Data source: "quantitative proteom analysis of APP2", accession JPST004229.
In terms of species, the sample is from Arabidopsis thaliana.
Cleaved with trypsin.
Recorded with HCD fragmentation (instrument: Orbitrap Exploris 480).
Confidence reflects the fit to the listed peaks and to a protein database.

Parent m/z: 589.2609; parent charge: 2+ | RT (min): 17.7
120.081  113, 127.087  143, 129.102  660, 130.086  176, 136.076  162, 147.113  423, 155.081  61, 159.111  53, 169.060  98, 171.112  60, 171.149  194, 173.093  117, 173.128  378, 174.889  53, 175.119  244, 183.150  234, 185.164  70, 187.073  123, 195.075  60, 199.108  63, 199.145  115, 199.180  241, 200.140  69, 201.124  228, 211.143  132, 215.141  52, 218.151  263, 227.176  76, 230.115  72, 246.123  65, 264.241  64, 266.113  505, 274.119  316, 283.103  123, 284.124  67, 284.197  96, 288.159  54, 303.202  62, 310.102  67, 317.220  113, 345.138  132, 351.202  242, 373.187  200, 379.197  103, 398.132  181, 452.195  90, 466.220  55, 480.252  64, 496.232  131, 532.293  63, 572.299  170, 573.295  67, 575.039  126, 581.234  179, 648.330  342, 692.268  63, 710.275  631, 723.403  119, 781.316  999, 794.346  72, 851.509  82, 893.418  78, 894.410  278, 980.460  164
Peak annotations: b2-H2O (169.06), y1 (175.12), b2 (187.07), b3-H2O (266.11), b3 (284.12), b4-H2O (379.20), y3 (452.20), y8++ (496.23), y4 (581.23), y5-H2O (692.27), y5 (710.28), y6 (781.32), y7 (894.41)
Top hit: EGPLAEENM(+31.99)R
Confidence: probable
Modified residues: dioxidation on M9
Elemental formula: C46H76N14O20S
Mass error: -0.7 ppm
Share of listed intensity explained: 32%
Bond coverage: 7 of 9
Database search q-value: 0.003
Residues the ladder does not order: E1-G2, N8-M9